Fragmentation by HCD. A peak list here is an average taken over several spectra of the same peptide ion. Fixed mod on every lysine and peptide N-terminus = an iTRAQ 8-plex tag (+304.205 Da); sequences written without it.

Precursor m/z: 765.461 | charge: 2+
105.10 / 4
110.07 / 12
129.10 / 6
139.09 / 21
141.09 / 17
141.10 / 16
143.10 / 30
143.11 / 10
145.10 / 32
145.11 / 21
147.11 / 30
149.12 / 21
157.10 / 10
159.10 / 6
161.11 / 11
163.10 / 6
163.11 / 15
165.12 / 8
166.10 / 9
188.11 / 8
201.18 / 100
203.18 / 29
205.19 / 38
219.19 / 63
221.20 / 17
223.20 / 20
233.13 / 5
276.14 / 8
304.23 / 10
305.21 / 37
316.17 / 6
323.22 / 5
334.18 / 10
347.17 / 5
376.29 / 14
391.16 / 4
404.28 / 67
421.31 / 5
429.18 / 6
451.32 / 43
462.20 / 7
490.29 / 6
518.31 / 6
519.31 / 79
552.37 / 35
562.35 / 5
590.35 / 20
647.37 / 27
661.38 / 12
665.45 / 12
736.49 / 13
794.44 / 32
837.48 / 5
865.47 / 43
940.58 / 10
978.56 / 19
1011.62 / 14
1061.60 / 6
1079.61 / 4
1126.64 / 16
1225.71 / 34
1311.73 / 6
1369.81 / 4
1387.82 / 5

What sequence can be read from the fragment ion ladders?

The neutral mass is 1528.907 Da for the 2+ precursor at m/z 765.461.

Beginning at water plus a proton (19.018), read the y ions from the C-terminus:
y1 451.32: +432.30 = K(+304.21)
y2 552.37: +101.05 = T
y3 665.45: +113.08 = L/I
y4 736.49: +71.04 = A
y6 940.58: +204.09 = a gap (could be F + G, in either order)
y7 1011.62: +71.04 = A
y8 1126.64: +115.02 = D
What is left from the last y ion to MH+: 403.27 = V with the terminal +304.21

From the N-terminus, the b series, with one proton (1.007) as its origin:
b1 404.28: +403.27 = V with the terminal +304.21
b2 519.31: +115.03 = D
b3 590.35: +71.04 = A
b4 647.37: +57.02 = G
b5 794.44: +147.07 = F
b6 865.47: +71.03 = A
b7 978.56: +113.09 = L/I
b8 1079.61: +101.05 = T
Delta (MH+ - H2O - last b): 432.29 = K(+304.21)

VDAGFAITK, calculated mass 1528.907 Da, is the peptide that was matched. The steps do not tell L from I, so the letters chosen there are not shown by the ladders.

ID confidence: secure, 99%
Ion assignments: AGF internal at 276.14; intact tag at 305.21; AGFA internal at 347.17; a1 at 376.29; DAGF internal at 391.16; b1 at 404.28; y1 at 451.32; b2 at 519.31; y2 at 552.37; a3 at 562.35; b3 at 590.35; b4 at 647.37; y3 at 665.45; y4 at 736.49; b5 at 794.44; a6 at 837.48; b6 at 865.47; y6 at 940.58; b7 at 978.56; y7 at 1011.62; b8-H2O at 1061.60; b8 at 1079.61; y8 at 1126.64